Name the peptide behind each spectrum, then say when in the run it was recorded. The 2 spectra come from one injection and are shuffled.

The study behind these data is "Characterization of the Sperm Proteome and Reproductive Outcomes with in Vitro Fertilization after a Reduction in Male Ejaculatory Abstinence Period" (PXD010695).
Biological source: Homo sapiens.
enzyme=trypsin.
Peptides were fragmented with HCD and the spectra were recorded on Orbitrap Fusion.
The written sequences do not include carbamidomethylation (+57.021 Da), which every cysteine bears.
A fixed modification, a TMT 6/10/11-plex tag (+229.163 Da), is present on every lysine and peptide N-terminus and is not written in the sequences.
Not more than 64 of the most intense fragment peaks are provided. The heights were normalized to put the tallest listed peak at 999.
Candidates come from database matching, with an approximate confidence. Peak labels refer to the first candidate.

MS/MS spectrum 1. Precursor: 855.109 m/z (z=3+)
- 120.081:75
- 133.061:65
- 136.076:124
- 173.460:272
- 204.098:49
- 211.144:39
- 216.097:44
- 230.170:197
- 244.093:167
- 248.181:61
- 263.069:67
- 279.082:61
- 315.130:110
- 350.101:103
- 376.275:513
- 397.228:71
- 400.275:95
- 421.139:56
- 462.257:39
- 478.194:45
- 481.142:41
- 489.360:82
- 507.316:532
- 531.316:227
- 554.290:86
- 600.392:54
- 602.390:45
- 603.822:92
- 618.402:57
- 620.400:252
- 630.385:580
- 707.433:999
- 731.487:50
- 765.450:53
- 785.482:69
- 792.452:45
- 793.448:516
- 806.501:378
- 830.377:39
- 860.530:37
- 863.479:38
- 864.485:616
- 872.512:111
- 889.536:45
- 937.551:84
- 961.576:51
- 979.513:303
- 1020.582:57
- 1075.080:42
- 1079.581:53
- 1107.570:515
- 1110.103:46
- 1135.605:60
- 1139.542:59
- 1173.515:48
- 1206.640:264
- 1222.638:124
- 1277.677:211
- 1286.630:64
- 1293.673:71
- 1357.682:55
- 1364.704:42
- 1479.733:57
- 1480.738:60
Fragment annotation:
376.275  y1
507.316  y2
620.400  y3
707.433  y4
806.501  y5
1286.630  y9
1357.682  y10
400.275  b2
531.316  b3
630.385  b4
793.448  b5
864.485  b6
979.513  b7
1107.570  b8
1206.640  b9
1277.677  b10
1364.704  b11
1479.733  b12
602.390  y3-H2O
1020.582  y7-CH4SO
1135.605  y8-CH4SO
1222.638  y9-CH4SO
1293.673  y10-CH4SO
765.450  a5
1079.581  a8
216.097  N[+0.9840]Q-CO internal
244.093  N[+0.9840]Q internal
263.069  DM[+15.9949] internal
279.082  M[+15.9949]M internal
315.130  AN[+0.9840]Q internal
350.101  SDM[+15.9949] internal
421.139  ASDM[+15.9949] internal
478.194  YAN[+0.9840]Q internal
481.142  SDM[+15.9949]M internal
136.076  imm(Y)
230.170  intact tag
1480.738  b12 isotope
Candidate peptides:
  GLMVYAN[+0.9840]QVASDM[+15.9949]MVSLMK (85%)
  GLMVYAN[+0.9840]QVASDMM[+15.9949]VSLMK (10%)
Recorded at 33.4 min

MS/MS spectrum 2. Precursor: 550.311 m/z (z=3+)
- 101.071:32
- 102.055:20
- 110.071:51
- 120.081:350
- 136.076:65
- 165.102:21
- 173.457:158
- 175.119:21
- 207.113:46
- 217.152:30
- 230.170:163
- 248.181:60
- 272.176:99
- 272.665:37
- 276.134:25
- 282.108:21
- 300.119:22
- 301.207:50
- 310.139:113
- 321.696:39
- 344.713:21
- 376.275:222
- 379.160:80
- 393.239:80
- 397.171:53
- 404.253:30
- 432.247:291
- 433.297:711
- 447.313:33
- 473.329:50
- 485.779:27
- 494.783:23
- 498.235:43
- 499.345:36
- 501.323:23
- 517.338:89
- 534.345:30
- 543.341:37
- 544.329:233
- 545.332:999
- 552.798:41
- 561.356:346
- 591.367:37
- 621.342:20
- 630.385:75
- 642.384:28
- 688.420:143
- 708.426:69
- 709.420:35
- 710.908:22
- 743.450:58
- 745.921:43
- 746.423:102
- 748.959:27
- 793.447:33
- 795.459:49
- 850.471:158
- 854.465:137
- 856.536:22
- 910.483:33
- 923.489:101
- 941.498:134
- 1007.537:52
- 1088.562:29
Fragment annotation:
376.275  y1
433.297  y2
217.152  y2++
561.356  y3
708.426  y4
795.459  y5
910.483  y6
1007.537  y7
552.798  y8++
301.207  b1
432.247  b2
545.332  b3
642.384  b4
854.465  b6
941.498  b7
1088.562  b8
543.341  y3-H2O
544.329  y3-NH3
272.665  y3-NH3++
923.489  b7-H2O
404.253  a2
517.338  a3
276.134  FQ internal
282.108  PN[+0.9840]S-H2O internal
300.119  PN[+0.9840]S internal
310.139  PPN[+0.9840] internal
397.171  PPN[+0.9840]S internal
101.071  imm(Q)
120.081  imm(F)
230.170  intact tag
Candidate peptides:
  AMLPPN[+0.9840]SFQGK (99%)
Recorded at 25.0 min